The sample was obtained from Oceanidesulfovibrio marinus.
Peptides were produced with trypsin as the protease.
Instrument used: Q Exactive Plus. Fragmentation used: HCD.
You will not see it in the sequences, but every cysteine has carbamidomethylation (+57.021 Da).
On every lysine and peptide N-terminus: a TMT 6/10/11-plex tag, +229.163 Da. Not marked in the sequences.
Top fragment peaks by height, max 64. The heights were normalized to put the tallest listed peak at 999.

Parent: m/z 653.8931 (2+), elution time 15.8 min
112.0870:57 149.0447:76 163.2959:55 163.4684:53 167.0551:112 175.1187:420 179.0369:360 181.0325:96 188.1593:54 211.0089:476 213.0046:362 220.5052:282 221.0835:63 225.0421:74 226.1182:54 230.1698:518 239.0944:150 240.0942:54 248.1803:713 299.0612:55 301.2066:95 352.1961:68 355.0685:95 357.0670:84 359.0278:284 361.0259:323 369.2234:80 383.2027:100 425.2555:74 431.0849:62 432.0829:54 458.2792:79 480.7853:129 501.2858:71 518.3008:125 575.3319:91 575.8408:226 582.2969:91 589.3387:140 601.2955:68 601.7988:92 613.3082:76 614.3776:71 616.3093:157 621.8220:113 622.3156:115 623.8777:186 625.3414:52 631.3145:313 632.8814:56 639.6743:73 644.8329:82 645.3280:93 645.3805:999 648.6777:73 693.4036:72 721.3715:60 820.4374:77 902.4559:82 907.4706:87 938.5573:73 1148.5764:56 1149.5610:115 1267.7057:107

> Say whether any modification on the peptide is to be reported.
Nope.

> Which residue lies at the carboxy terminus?
Arginine, i.e. R.

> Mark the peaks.
175.1187 y_1 | 369.2234 y_3 | 693.4036 y_6 | 425.2555 y_7 2+ | 458.2792 b_2 | 614.3776 b_3 | 938.5573 b_6 | 352.1961 y_3-NH3 | 645.3805 precursor-NH3 2+ | 383.2027 internal ERP | 112.0870 Imm-R-NH3 | 230.1698 cleaved tag

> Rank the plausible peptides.
VERPLNPPR - 0.98
Probable co-eluting peptide: AAEYGVSPQR (2+, m/z 653.85): 501.2858 b_3 | 721.3715 b_5 | 820.4374 b_6 | 907.4706 b_7